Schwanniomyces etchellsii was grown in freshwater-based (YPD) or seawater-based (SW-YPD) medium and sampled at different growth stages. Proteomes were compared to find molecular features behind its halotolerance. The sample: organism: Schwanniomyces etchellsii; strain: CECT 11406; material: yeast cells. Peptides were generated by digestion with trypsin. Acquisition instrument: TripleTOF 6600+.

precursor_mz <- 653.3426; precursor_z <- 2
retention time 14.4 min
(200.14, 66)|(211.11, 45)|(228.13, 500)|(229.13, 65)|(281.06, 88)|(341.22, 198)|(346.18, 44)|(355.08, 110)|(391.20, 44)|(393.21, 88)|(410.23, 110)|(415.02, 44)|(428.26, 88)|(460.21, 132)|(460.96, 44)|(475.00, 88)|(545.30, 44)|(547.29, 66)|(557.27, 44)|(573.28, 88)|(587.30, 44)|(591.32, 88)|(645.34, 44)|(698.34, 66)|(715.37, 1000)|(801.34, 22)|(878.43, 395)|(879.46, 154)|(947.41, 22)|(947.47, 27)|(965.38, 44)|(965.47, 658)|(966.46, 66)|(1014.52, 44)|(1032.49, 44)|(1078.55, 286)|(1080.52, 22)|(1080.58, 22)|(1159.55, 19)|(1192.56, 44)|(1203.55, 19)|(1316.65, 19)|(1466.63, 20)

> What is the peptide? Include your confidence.
LNISYPANGTQK
Probability: 99%
Alternative assignments: none

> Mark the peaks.
715.37 (y(7)), 965.47 (y(9)), 228.13 (b(2)), 878.43 (y(8)), 1078.55 (y(10)), 341.22 (b(3)), 410.23 (b(4)-H2O), 428.26 (b(4)), 591.32 (b(5)), 200.14 (a(2)), 547.29 (y(5)), 698.34 (y(7)-NH3), 211.11 (b(2)-NH3), 947.47 (y(9)-H2O)

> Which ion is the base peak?
The ion y(7) accounts for m/z 715.37: the last 7 residues (PANGTQK), charge 1+.

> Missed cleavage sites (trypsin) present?
Zero.

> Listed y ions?
y5, y7, y8, y9 and y10.

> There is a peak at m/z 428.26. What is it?
The peak at m/z 428.26 is the ion b(4), which here means the first 4 residues (LNIS), charge 1+.